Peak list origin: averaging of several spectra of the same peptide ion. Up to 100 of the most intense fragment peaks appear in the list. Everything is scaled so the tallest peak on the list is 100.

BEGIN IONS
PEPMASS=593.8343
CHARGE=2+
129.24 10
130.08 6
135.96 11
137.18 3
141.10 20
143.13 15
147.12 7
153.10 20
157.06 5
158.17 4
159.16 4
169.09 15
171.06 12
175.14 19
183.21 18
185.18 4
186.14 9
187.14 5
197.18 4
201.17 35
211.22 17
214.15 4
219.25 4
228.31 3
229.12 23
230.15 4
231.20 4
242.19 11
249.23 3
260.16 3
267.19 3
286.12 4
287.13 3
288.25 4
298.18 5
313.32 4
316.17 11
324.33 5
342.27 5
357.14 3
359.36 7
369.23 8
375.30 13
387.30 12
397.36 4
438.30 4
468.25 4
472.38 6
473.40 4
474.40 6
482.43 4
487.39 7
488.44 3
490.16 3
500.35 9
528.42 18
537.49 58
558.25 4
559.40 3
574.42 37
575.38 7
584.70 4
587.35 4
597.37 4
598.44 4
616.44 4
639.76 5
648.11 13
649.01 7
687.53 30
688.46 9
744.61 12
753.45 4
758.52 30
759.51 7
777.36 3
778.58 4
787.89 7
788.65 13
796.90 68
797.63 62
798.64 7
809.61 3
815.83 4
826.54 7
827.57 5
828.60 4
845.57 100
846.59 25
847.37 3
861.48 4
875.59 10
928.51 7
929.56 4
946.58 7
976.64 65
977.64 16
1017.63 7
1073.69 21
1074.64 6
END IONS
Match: IPMSAISQALR [0.99]
Matched intensity: 45%; Bond coverage: 10 of 10; Residues the ladder does not order: none
Fragment ions: y1+ 175.14 | a2+ 183.21 | b2+ 211.22 | y2+ 288.25 | b3-H2O+ 324.33 | y3+ 359.36 | a5+ 472.38 | y4+ 487.39 | y4+ isotope 488.44 | b5+ 500.35 | y10-H2O++ 528.42 | y10++ 537.49 | y5+ 574.42 | y5+ isotope 575.38 | y6+ 687.53 | y6+ isotope 688.46 | y7+ 758.52 | y7+ isotope 759.51 | y8+ 845.57 | y8+ isotope 846.59 | y9+ 976.64 | y9+ isotope 977.64 | y10+ 1073.69 | y10+ isotope 1074.64

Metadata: The biological material was derived from Zea mays. Spectra were acquired by HCD fragmentation. Fragments were measured at unit resolution, so match them within 0.5 m/z.